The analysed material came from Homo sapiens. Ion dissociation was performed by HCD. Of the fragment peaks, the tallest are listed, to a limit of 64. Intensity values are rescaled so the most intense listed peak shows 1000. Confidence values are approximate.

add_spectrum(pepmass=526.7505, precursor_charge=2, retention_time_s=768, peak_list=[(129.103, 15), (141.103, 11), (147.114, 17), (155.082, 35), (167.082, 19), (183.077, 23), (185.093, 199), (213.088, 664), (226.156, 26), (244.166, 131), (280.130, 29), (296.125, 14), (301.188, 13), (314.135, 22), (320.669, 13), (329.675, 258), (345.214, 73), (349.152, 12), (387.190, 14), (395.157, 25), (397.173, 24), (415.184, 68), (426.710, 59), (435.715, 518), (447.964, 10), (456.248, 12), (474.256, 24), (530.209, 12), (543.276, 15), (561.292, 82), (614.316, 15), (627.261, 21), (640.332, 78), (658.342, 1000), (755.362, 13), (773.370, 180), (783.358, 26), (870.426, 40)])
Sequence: (-17.03)-QAPDPSETPK (confidence 99%)
PTMs: cyclisation to pyroglutamate on the N-terminus; Monoisotopic mass: 1051.4822 Da; Bonds covered: 8 of 9; Residues whose order the peaks leave open: Q1-A2
Marked peaks: 147.11 (y1); 244.17 (y2); 345.21 (y3); 474.26 (y4); 561.29 (y5); 658.34 (y6); 329.68 (y6²⁺); 773.37 (y7); 387.19 (y7²⁺); 870.43 (y8); 435.72 (y8²⁺); 183.08 (b2); 280.13 (b3); 395.16 (b4); 129.10 (y1-H2O); 226.16 (y2-H2O); 456.25 (y4-H2O); 543.28 (y5-H2O); 640.33 (y6-H2O); 320.67 (y6-H2O²⁺); 755.36 (y7-H2O); 426.71 (y8-H2O²⁺); 155.08 (a2); 167.08 (internal PS-H2O); 185.09 (internal PS); 213.09 (internal PD); 296.13 (internal PSE-H2O); 314.14 (internal PSE); 397.17 (internal PDPS); 415.18 (internal PSET); 627.26 (internal PDPSET)